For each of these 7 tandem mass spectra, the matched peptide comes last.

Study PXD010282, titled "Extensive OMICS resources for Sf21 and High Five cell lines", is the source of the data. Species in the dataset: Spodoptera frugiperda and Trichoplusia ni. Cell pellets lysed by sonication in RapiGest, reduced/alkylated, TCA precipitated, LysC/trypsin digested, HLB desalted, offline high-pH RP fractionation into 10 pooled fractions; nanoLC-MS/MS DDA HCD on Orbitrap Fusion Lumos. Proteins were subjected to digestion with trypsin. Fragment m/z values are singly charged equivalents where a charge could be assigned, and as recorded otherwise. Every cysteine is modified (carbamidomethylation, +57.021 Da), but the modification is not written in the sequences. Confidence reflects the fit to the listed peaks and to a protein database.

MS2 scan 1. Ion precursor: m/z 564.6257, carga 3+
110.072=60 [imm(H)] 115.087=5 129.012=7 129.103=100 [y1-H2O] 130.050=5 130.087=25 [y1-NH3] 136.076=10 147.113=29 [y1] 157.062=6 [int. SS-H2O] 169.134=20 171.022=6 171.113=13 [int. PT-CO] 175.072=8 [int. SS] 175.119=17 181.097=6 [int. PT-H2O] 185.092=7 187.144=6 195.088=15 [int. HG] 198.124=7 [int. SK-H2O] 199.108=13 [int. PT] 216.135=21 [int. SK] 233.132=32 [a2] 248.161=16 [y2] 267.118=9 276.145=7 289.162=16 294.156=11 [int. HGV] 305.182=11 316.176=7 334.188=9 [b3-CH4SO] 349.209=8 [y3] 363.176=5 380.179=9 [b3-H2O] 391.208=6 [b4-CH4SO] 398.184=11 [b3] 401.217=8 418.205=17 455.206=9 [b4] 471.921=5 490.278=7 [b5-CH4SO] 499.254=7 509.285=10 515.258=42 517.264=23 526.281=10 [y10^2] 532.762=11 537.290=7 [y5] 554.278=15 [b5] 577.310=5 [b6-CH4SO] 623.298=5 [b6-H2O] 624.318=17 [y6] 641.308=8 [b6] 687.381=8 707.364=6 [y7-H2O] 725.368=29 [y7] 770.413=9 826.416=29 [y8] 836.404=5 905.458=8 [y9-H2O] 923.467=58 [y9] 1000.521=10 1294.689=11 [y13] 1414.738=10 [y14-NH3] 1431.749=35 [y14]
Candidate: M[Oxidation]IHGVSKPTTSSTTTK
Est. probability: 99%
Other candidates: none in contention
Mods: oxidation on M1
Bond coverage: 13 of 15
Order not fixed by the main ion series: M1-I2, S12-T13

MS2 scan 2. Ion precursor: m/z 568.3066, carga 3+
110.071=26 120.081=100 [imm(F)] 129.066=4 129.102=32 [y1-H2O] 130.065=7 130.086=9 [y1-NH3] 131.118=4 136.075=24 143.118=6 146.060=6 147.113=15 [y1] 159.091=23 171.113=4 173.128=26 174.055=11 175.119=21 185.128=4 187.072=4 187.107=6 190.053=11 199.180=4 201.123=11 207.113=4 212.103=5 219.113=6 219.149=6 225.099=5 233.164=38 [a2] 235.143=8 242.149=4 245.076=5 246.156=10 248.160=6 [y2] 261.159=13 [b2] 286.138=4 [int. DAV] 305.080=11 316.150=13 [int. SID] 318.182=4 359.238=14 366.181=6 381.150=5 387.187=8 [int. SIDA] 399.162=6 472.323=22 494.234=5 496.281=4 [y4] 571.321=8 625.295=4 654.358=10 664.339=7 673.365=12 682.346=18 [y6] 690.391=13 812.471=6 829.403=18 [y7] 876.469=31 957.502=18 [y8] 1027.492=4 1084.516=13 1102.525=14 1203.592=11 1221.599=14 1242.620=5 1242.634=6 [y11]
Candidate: LFSIDAVKFGEFTTK
Est. probability: 99%
Other candidates: none in contention
Mods: none
Bond coverage: 8 of 14
Order not fixed by the main ion series: L1-F2, S3-I4, D5-V7, G10-E11, F12-T13

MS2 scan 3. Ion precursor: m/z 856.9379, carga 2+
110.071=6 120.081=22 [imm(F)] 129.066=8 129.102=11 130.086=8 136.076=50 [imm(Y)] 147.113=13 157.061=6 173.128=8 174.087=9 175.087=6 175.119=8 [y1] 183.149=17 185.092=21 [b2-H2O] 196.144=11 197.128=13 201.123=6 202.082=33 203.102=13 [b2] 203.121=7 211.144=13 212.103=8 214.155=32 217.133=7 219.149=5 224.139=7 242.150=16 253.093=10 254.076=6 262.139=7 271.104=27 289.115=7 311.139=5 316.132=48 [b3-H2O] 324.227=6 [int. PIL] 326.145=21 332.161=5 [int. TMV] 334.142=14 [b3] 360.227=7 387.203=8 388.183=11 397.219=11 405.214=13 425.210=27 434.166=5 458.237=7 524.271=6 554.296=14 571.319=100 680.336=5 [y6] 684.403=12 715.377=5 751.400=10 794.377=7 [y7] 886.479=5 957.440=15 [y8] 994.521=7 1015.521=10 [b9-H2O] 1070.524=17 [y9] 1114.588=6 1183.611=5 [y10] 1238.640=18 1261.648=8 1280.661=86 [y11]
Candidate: TTMVPILYNGETAFR
Est. probability: 99%
Other candidates: none in contention
Mods: none
Bond coverage: 9 of 14
Order not fixed by the main ion series: G10-F14

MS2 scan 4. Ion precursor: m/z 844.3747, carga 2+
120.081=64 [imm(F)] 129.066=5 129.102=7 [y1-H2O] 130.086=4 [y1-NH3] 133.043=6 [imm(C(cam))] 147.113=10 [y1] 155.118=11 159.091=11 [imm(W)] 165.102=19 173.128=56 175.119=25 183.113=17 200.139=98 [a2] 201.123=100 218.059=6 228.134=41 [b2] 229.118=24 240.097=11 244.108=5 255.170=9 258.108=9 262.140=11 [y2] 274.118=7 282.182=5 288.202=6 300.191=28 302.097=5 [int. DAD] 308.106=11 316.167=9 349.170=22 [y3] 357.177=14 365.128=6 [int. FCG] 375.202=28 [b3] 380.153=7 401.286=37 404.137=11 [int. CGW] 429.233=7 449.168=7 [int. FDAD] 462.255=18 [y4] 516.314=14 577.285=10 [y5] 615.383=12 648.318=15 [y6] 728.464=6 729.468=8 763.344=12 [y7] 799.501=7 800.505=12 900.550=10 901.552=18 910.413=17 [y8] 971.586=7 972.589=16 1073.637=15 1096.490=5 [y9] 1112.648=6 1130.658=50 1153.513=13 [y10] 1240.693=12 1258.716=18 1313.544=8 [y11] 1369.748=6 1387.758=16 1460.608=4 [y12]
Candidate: NLFCGWFDADLSDK
Est. probability: 99%
Other candidates: none in contention
Mods: only the fixed ones
Bond coverage: 12 of 13
Order not fixed by the main ion series: N1-L2

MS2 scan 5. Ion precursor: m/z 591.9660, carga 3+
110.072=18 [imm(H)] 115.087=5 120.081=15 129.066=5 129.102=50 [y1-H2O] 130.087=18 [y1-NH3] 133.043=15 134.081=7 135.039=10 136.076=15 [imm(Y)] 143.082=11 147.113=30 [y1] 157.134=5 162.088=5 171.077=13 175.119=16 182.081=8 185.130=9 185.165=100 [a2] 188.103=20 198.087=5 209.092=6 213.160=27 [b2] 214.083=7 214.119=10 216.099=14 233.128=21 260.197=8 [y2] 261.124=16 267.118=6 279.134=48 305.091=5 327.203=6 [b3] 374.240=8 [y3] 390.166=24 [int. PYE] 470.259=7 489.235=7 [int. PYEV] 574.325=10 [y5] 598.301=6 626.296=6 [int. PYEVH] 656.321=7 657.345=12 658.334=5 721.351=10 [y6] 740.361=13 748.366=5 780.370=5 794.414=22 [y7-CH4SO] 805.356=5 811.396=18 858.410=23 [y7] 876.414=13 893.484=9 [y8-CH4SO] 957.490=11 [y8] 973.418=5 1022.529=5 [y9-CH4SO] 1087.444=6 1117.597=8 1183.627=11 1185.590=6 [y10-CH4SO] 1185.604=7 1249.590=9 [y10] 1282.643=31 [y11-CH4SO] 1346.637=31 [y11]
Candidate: IVNTPYEVHM[Oxidation]AENIK
Est. probability: 99%
Other candidates: none in contention
Mods: oxidation on M10
Bond coverage: 11 of 14
Order not fixed by the main ion series: I1-V2, Y6-E7, A11-E12

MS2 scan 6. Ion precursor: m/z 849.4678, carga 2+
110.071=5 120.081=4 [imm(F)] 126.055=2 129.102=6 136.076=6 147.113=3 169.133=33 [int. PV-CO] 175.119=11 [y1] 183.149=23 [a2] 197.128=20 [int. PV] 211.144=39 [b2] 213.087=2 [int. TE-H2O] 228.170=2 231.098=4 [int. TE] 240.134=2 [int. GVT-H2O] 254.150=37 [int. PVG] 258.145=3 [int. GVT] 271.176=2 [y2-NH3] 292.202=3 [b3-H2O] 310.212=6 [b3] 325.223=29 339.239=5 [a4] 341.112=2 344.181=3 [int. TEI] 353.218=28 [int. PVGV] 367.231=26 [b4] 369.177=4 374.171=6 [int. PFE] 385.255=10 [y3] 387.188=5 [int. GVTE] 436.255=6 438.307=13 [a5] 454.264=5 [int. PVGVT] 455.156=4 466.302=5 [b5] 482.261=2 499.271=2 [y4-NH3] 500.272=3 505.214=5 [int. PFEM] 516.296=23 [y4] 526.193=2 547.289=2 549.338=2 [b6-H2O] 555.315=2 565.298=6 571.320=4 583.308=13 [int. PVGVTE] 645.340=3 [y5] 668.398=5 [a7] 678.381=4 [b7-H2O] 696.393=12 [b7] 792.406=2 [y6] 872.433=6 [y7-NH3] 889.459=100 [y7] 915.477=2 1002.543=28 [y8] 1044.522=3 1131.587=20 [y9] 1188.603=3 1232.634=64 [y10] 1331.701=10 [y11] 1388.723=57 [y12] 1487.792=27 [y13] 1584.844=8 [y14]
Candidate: IPVGVTEIPFEMPLR
Est. probability: 99%
Other candidates: none in contention
Mods: none
Bond coverage: 13 of 14
Order not fixed by the main ion series: P13-L14

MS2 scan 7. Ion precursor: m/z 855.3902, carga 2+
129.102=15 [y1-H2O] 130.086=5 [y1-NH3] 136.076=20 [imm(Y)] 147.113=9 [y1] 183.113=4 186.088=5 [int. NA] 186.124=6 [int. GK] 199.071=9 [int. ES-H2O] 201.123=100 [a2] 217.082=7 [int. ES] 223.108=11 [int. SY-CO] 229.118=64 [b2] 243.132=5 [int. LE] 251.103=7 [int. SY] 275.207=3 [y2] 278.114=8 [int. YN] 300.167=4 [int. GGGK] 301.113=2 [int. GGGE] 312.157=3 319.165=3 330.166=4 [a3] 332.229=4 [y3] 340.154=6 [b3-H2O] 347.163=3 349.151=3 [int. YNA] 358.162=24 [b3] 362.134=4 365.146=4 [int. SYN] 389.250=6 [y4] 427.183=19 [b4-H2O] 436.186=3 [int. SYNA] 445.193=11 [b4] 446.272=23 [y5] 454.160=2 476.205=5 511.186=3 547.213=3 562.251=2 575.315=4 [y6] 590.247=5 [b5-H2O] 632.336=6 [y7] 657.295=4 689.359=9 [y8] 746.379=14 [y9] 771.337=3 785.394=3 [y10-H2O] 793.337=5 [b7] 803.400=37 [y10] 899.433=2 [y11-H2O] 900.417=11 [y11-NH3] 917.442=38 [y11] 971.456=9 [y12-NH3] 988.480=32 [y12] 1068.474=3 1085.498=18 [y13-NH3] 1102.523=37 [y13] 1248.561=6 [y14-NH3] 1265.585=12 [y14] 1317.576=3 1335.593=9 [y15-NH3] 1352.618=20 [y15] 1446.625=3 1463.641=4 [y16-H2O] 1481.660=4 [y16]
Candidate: DLESYNANGGGGEGGGKK
Est. probability: 99%
Other candidates: none in contention
Mods: none
Bond coverage: 16 of 17
Order not fixed by the main ion series: D1-L2